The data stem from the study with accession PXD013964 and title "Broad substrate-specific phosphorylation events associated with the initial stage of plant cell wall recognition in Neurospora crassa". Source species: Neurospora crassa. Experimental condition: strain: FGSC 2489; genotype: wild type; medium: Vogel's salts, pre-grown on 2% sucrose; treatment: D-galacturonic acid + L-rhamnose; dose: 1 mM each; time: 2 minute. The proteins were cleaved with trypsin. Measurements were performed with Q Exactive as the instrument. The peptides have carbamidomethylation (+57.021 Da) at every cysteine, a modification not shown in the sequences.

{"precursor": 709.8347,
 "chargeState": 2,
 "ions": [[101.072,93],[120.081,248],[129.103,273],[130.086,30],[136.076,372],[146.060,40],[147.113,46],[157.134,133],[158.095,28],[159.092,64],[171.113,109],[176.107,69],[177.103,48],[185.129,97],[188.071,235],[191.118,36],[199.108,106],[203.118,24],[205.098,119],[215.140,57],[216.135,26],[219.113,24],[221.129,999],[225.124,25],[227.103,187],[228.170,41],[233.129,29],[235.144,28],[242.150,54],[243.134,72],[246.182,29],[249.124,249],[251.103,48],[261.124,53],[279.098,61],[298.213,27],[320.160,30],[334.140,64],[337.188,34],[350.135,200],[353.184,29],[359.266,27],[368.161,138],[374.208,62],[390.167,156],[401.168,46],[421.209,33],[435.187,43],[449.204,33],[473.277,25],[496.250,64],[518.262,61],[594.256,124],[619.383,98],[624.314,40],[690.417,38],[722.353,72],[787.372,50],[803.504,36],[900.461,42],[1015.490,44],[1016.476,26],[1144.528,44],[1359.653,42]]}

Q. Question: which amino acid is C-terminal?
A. The residue is tryptophan (W).

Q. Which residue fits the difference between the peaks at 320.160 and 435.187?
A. The separation is 115.027, consistent with aspartate (D) at residue mass 115.027.

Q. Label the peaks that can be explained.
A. [(205.098, "y1+"), (368.161, "y2+"), (594.256, "y4+"), (722.353, "y5+"), (249.124, "b2+"), (320.160, "b3+"), (435.187, "b4+"), (221.129, "a2+"), (191.118, "FA-CO internal"), (199.108, "PE-CO internal"), (219.113, "FA internal"), (227.103, "PE internal"), (228.170, "VK internal"), (251.103, "DY-CO internal"), (279.098, "DY internal"), (334.140, "FAD internal"), (350.135, "ADY internal"), (390.167, "PEY internal"), (449.204, "ADYV internal"), (518.262, "KPEY internal"), (120.081, "immonium F"), (136.076, "immonium Y"), (159.092, "immonium W")]

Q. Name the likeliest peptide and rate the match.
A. TFADYVKPEYW
Confidence in the match: 99%

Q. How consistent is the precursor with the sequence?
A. m/z (calc) = 709.8350; error = -0.4 ppm.